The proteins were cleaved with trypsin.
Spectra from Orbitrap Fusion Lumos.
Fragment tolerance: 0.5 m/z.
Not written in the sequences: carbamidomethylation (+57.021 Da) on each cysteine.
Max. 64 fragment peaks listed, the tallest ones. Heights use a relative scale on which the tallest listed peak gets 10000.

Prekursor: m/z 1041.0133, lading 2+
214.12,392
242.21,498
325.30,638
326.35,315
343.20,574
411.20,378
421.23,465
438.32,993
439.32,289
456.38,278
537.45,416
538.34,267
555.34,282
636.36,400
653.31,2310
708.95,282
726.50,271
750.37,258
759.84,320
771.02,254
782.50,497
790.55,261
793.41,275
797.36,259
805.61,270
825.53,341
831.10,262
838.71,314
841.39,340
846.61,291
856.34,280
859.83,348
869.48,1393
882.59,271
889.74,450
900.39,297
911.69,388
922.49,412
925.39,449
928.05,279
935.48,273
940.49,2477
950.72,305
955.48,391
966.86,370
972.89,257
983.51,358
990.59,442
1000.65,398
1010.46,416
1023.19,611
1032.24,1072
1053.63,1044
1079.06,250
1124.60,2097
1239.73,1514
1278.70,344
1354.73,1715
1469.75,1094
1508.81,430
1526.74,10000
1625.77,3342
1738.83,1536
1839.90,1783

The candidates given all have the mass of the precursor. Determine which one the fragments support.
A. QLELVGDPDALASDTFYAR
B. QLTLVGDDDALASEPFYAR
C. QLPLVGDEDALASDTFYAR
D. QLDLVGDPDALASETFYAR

Option B: QLTLVGDDDALASEPFYAR. Matched b and y ions by option: 4 for A, 17 for B, 3 for C and 3 for D.

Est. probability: 0.99
Peak annotations:
214.12 a2
242.21 b2
325.30 b3-H2O
343.20 b3
438.32 b4-H2O
456.38 b4
537.45 b5-H2O
555.34 b5
636.36 y5-NH3
653.31 y5
782.50 y6
825.53 b8-NH3
869.48 y7
922.49 y8-H2O
940.49 y8
1010.46 b10-H2O
1032.24 parent-H2O++
1053.63 y9
1124.60 y10
1239.73 y11
1354.73 y12
1469.75 y13
1526.74 y14
1625.77 y15
1738.83 y16
1839.90 y17